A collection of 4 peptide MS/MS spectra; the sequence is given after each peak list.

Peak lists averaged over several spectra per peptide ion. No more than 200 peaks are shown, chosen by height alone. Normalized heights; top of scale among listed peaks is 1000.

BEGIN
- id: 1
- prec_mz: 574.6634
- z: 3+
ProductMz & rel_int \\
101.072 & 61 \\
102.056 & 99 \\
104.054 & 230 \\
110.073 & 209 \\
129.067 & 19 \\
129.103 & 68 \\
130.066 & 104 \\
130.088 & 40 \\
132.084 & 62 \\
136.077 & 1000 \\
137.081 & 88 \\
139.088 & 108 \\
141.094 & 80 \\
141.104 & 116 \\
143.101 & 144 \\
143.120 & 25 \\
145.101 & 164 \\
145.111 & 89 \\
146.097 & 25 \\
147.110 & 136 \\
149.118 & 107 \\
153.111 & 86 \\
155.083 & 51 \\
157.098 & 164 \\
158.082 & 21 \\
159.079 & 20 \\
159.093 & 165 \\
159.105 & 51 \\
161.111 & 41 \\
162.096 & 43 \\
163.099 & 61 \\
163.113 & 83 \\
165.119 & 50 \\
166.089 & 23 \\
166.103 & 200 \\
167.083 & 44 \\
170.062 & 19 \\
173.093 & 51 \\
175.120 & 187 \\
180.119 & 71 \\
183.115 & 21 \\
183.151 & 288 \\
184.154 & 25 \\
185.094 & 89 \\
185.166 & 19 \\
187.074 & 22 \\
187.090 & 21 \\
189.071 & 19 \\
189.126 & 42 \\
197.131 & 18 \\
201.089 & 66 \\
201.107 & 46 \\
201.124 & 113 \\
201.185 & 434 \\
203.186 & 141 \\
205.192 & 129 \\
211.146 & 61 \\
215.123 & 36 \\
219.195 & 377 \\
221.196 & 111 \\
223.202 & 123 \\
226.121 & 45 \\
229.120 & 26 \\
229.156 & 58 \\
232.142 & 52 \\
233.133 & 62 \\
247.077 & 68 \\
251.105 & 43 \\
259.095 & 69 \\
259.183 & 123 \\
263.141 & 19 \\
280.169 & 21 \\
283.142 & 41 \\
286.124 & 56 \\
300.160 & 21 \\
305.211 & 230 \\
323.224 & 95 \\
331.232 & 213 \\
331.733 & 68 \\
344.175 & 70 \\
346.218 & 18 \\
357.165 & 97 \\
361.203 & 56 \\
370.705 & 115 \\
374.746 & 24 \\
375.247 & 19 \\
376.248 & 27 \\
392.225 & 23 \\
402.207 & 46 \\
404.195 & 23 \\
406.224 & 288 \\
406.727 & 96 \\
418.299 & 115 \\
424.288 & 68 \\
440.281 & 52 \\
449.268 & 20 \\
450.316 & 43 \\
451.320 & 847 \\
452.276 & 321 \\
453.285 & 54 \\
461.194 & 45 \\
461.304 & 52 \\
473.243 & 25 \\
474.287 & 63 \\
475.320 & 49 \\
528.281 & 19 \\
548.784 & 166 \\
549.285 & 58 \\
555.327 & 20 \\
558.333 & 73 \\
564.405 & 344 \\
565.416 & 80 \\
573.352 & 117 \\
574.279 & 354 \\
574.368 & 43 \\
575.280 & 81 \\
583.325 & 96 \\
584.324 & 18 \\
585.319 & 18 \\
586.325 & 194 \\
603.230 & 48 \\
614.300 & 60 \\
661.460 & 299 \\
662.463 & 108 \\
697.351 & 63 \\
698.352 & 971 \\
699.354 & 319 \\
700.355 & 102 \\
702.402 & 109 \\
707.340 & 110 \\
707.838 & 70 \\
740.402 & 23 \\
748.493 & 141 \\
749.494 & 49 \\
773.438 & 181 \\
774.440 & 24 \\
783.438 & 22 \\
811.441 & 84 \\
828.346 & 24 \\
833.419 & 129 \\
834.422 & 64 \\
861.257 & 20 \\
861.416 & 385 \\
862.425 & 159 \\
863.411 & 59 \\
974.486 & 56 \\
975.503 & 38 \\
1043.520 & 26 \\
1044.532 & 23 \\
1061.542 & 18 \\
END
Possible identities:
#1 (itraq8)-FMDYLSPLK(itraq8) (99%)
Peak annotations: 104.054 is immonium M, 136.077 is immonium Y, 137.081 is immonium Y iso1, 305.211 is cleaved tag, 331.232 is y3^2+, 331.733 is y3^2+ iso1, 374.746 is y4^2+, 375.247 is y4^2+ iso1, 424.288 is a1, 451.320 is y1, 555.327 is a2, 564.405 is y2, 565.416 is y2 iso1, 583.325 is b2, 584.324 is b2 iso1, 661.460 is y3, 662.463 is y3 iso1, 698.352 is b3, 699.354 is b3 iso1, 700.355 is b3 iso2, 748.493 is y4, 749.494 is y4 iso1, 833.419 is a4, 834.422 is a4 iso1, 861.416 is b4, 862.425 is b4 iso1, 1043.520 is b6-H2O, 1044.532 is b6-H2O iso1, 1061.542 is b6

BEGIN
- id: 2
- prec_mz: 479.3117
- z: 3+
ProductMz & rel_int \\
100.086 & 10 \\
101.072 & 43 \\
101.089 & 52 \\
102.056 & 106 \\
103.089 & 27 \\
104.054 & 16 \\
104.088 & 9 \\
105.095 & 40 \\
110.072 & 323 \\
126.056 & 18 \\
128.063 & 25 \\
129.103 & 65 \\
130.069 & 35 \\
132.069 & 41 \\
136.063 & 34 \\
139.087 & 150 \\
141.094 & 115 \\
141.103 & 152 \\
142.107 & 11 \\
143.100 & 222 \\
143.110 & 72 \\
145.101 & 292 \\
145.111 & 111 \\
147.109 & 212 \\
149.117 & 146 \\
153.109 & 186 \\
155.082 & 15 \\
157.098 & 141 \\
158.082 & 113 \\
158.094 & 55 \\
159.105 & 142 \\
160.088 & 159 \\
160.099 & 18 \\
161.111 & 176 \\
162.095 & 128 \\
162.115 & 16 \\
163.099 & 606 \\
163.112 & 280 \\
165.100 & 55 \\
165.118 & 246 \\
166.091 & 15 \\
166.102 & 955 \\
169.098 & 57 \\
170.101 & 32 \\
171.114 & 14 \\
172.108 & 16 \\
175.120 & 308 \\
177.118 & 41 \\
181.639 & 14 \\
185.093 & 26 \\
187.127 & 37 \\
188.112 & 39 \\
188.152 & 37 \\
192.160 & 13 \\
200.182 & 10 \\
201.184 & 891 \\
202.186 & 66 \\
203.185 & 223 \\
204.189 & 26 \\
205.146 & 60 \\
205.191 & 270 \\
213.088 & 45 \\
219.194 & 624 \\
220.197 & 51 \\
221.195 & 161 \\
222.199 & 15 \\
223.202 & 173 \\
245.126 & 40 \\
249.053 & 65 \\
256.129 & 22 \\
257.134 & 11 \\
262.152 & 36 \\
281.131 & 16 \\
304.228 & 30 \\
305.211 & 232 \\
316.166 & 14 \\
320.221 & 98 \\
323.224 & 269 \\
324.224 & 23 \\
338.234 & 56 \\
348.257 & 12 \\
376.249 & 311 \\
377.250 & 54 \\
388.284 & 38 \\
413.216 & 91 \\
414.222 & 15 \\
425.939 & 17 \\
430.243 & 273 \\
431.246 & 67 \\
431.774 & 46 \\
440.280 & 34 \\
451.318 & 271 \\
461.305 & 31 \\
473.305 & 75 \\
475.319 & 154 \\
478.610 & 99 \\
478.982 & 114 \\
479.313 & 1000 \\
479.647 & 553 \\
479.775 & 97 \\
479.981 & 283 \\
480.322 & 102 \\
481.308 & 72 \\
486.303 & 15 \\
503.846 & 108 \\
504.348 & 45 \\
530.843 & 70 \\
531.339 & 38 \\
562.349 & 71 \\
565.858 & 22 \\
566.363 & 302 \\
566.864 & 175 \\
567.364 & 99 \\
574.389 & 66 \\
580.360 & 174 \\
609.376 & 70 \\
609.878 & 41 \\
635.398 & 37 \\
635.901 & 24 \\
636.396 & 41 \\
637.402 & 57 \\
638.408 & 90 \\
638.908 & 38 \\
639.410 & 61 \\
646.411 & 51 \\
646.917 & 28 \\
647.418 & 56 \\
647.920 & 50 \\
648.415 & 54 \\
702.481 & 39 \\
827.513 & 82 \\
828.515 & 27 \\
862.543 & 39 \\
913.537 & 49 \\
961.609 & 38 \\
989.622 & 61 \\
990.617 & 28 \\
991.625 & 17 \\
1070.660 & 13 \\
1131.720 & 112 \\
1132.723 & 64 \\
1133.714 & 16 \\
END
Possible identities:
#1 (itraq8)-AVVK(itraq8)PASR (90%)
Peak annotations: 158.094 is y1-NH3, 175.120 is y1, 245.126 is y2-NH3, 262.152 is y2, 305.211 is cleaved tag, 316.166 is y3-NH3, 348.257 is a1, 376.249 is b1, 377.250 is b1 iso1, 413.216 is y4-NH3, 414.222 is y4-NH3 iso1, 430.243 is y4, 431.246 is y4 iso1, 431.774 is y5^2+, 473.305 is p-H2O^3+, 475.319 is b2, 479.313 is p^3+, 479.647 is p^3+ iso1, 479.981 is p^3+ iso2, 480.322 is p^3+ iso3, 481.308 is y6^2+, 503.846 is b4^2+, 504.348 is b4^2+ iso1, 530.843 is y7^2+, 531.339 is y7^2+ iso1, 574.389 is b3, 862.543 is y5, 961.609 is y6

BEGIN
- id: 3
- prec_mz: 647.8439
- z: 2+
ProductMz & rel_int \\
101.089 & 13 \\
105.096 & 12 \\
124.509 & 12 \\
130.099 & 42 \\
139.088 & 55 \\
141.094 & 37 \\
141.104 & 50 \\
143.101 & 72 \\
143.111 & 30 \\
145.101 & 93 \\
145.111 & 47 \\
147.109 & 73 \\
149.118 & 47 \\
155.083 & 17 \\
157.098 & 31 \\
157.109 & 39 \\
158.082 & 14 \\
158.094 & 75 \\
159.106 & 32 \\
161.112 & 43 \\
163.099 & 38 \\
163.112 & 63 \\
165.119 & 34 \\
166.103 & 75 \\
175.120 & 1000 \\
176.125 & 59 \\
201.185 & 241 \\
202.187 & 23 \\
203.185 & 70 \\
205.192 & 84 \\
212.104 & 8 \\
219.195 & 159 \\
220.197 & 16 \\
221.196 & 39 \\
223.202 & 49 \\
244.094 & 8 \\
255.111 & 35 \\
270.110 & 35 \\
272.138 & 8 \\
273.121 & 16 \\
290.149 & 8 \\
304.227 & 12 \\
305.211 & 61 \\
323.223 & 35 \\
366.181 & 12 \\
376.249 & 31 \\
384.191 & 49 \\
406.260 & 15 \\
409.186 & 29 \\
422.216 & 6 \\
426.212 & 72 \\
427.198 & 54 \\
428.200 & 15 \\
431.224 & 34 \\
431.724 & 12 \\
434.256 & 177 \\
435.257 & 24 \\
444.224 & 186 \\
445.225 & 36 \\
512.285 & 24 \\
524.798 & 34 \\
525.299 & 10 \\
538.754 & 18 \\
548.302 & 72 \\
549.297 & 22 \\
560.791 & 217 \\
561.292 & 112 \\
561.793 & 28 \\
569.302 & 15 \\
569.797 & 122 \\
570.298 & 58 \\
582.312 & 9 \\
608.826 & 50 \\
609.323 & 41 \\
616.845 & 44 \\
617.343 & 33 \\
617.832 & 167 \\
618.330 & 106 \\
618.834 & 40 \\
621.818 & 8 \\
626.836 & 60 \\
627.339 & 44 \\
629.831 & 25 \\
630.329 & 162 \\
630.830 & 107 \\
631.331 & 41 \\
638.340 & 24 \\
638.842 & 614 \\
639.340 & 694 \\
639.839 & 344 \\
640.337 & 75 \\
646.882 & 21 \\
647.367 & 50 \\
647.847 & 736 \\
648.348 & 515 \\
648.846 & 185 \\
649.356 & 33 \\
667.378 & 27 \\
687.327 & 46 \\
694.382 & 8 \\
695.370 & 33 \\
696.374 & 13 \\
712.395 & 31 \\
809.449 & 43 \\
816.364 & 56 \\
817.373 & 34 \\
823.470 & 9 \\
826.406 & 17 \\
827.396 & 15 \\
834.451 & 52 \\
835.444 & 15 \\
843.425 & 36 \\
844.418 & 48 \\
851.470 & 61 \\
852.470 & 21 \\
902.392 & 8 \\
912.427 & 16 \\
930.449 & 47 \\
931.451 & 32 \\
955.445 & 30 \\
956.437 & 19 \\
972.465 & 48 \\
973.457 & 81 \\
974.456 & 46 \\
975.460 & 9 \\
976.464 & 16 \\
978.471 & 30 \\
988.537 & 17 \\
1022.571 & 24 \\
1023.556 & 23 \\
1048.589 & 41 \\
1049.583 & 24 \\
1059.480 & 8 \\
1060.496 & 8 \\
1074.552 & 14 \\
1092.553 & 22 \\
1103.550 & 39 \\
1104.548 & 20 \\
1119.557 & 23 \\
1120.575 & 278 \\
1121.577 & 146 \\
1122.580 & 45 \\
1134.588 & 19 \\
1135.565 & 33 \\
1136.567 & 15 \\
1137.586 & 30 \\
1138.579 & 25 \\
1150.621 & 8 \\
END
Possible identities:
#1 (itraq8)-ENFRPGDR (98%)
Peak annotations: 155.083 is int PG, 157.109 is y1-H2O, 158.094 is y1-NH3, 175.120 is y1, 176.125 is y1 iso1, 270.110 is int PGD, 272.138 is y2-H2O, 273.121 is y2-NH3, 290.149 is y2, 305.211 is cleaved tag, 406.260 is a1, 422.216 is y7-H2O^2+, 426.212 is y4-H2O, 427.198 is y4-NH3, 428.200 is y4-NH3 iso1, 431.224 is y7^2+, 431.724 is y7^2+ iso1, 434.256 is b1, 435.257 is b1 iso1, 444.224 is y4, 445.225 is y4 iso1, 548.302 is b2, 549.297 is b2 iso1, 560.791 is b7^2+, 561.292 is b7^2+ iso1, 561.793 is b7^2+ iso2, 582.312 is y5-H2O, 638.842 is p-H2O^2+, 639.340 is p-NH3^2+, 639.839 is p-NH3^2+ iso1, 640.337 is p-NH3^2+ iso2, 647.847 is p^2+, 648.348 is p^2+ iso1, 648.846 is p^2+ iso2, 649.356 is p^2+ iso3, 667.378 is a3, 695.370 is b3, 696.374 is b3 iso1, 823.470 is a4, 834.451 is b4-NH3, 835.444 is b4-NH3 iso1, 843.425 is y7-H2O, 844.418 is y7-NH3, 851.470 is b4, 852.470 is b4 iso1, 1103.550 is b7-NH3, 1104.548 is b7-NH3 iso1, 1120.575 is b7, 1121.577 is b7 iso1, 1122.580 is b7 iso2

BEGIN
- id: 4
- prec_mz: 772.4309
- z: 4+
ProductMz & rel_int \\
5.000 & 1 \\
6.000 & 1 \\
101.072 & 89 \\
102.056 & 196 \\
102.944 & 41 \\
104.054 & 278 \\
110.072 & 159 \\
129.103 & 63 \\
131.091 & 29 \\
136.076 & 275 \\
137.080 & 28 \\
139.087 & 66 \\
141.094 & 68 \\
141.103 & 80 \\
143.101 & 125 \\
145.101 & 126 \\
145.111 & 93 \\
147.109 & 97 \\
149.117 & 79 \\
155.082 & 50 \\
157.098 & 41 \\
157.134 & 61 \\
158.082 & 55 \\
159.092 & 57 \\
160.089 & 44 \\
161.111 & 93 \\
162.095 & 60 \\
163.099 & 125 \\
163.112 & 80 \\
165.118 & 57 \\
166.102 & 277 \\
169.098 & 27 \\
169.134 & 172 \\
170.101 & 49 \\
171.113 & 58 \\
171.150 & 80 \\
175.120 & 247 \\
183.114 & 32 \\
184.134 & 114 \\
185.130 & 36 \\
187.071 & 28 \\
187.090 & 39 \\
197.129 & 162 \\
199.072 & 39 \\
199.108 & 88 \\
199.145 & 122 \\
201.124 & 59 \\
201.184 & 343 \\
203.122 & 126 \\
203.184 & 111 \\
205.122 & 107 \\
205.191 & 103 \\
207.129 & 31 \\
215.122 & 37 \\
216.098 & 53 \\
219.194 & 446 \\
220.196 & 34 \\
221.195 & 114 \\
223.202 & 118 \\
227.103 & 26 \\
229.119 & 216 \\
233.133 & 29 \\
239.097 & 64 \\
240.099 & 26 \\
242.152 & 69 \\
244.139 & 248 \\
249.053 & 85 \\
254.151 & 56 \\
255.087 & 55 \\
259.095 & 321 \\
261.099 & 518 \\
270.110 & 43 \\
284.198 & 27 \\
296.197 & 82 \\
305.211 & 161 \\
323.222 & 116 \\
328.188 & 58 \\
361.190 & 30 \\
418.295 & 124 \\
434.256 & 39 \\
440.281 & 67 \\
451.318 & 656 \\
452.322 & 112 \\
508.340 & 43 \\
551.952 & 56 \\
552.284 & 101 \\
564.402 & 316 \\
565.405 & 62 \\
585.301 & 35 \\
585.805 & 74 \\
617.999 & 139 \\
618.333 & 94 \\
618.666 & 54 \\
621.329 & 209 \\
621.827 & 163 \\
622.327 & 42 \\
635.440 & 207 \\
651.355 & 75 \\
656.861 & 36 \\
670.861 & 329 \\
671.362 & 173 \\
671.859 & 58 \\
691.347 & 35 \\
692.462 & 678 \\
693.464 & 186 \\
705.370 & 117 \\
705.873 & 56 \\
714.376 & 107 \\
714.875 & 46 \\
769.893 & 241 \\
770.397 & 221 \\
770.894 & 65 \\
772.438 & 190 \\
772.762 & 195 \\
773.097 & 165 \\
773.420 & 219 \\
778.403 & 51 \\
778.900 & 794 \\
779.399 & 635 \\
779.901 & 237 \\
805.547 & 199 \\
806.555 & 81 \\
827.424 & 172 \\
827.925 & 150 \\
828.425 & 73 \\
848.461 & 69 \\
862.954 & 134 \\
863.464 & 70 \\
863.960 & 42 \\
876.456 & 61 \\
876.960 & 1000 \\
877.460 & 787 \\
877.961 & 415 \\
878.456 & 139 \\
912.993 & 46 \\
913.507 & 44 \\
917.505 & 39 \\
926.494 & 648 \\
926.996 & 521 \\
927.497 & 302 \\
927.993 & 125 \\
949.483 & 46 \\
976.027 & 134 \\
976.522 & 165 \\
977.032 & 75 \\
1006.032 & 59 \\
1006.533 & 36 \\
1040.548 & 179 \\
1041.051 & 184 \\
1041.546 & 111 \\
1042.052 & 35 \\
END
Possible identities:
#1 (itraq8)-EETLAQHGAVSEPVVVEMAIGALK(itraq8) (99%)
Peak annotations: 101.072 is immonium Q, 102.056 is immonium E, 104.054 is immonium M, 110.072 is immonium H, 157.134 is int LA-CO, 169.134 is int PV-CO, 171.113 is int AV, 171.150 is int VV-CO, 185.130 is int LA, 197.129 is int PV, 199.108 is int EP-CO, 199.145 is int VV, 201.124 is int VE-CO, 227.103 is int EP, 229.119 is int VE, 242.152 is int AIG, 296.197 is int PVV, 305.211 is cleaved tag, 328.188 is int VVE, 434.256 is b1, 451.318 is y1, 452.322 is y1 iso1, 564.402 is y2, 565.405 is y2 iso1, 585.805 is b8^2+, 621.329 is b9^2+, 621.827 is b9^2+ iso1, 622.327 is b9^2+ iso2, 635.440 is y3, 670.861 is b10^2+, 671.362 is b10^2+ iso1, 671.859 is b10^2+ iso2, 692.462 is y4, 693.464 is y4 iso1, 705.370 is b11-H2O^2+, 705.873 is b11-H2O^2+ iso1, 714.376 is b11^2+, 714.875 is b11^2+ iso1, 769.893 is b12-H2O^2+, 770.397 is b12-H2O^2+ iso1, 770.894 is b12-H2O^2+ iso2, 772.438 is p^4+, 778.900 is b12^2+, 779.399 is b12^2+ iso1, 779.901 is b12^2+ iso2, 805.547 is y5, 806.555 is y5 iso1, 827.424 is b13^2+, 827.925 is b13^2+ iso1, 828.425 is b13^2+ iso2, 848.461 is b5, 876.960 is b14^2+, 877.460 is b14^2+ iso1, 877.961 is b14^2+ iso2, 878.456 is b14^2+ iso3, 926.494 is b15^2+, 926.996 is b15^2+ iso1, 927.497 is b15^2+ iso2, 927.993 is b15^2+ iso3, 976.027 is b16^2+, 976.522 is b16^2+ iso1, 977.032 is b16^2+ iso2, 1040.548 is b17^2+, 1041.051 is b17^2+ iso1, 1041.546 is b17^2+ iso2, 1042.052 is b17^2+ iso3

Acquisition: This one is from Escherichia coli. The technique used to fragment the peptides was HCD.